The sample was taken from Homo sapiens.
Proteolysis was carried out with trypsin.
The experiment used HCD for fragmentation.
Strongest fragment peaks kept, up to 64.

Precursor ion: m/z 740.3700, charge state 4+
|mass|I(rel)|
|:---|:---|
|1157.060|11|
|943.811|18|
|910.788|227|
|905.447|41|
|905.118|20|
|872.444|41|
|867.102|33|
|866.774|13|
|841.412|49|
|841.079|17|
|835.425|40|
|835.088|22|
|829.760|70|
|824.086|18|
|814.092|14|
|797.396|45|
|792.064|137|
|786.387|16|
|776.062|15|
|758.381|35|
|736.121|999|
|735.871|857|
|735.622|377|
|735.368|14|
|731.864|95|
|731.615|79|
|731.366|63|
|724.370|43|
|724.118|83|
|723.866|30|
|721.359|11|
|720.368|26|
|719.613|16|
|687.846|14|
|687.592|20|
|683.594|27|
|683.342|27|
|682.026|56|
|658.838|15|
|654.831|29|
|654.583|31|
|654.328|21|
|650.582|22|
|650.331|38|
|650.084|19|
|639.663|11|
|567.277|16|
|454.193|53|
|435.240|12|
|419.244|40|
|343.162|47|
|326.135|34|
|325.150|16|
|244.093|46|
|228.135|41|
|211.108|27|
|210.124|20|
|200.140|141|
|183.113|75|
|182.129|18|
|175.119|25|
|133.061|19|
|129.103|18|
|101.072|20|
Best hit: QVDQLTNDKARVEVERDN(deam)LAEDIMR
Probability correct: 65%
Next best: QVDQLTN(deam)DKARVEVERDNLAEDIMR (prob. 15%); QVDQ(deam)LTNDKARVEVERDNLAEDIMR (prob. 5%)
The site of the modification is ambiguous.
From protein: Vimentin (VIM, P08670); Position in protein: 160-184
Annotation (best match): precursor-NH3^4 736.121 | precursor-H2O^4 735.871 | a2 200.140 | b4-NH3 454.193 | b3 343.162 | int(DQ) 244.093 | b2 228.135 | y3 419.244 | b3-NH3 326.135 | y22^4 654.831 | y23^4 683.594 | b2-NH3 211.108 | y1 175.119 | a1 101.072 | y3^2 210.124 | b5-NH3 567.277 | b3-H2O 325.150